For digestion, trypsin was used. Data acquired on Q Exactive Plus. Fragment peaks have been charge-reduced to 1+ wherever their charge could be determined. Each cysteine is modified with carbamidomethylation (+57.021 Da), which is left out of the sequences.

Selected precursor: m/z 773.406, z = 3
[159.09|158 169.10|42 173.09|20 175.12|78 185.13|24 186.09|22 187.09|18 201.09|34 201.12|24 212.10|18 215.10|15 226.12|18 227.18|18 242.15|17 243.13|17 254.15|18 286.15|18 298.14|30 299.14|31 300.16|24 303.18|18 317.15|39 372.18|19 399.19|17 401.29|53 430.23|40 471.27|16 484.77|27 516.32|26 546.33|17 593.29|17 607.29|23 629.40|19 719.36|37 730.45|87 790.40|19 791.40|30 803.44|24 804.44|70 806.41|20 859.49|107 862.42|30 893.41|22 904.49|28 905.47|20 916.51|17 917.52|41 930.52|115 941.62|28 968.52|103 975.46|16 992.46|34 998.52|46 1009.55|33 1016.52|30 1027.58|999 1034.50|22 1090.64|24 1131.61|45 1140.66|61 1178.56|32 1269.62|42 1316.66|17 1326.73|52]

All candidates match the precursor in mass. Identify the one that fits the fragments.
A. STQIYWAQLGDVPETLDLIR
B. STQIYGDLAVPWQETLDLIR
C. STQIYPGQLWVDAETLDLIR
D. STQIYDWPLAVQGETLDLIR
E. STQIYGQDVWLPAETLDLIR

The answer is STQIYGQDVWLPAETLDLIR, option E.

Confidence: 0.99
Fragment annotation:
| m/z | ion |
|---|---|
| 159.09 | imm W |
| 169.10 | PA internal |
| 173.09 | AE-28 internal |
| 175.12 | y1 |
| 186.09 | GQ internal |
| 201.09 | AE internal |
| 215.10 | DV internal |
| 227.18 | LI internal |
| 242.15 | QI internal |
| 298.14 | PAE internal |
| 299.14 | b3-18 |
| 317.15 | b3 |
| 399.19 | PAET internal |
| 401.29 | y3 |
| 430.23 | b4 |
| 516.32 | y4 |
| 593.29 | b5 |
| 629.40 | y5 |
| 730.45 | y6 |
| 859.49 | y7 |
| 893.41 | b8 |
| 930.52 | y8 |
| 992.46 | b9 |
| 1027.58 | y9 |
| 1140.66 | y10 |
| 1178.56 | b10 |
| 1326.73 | y11 |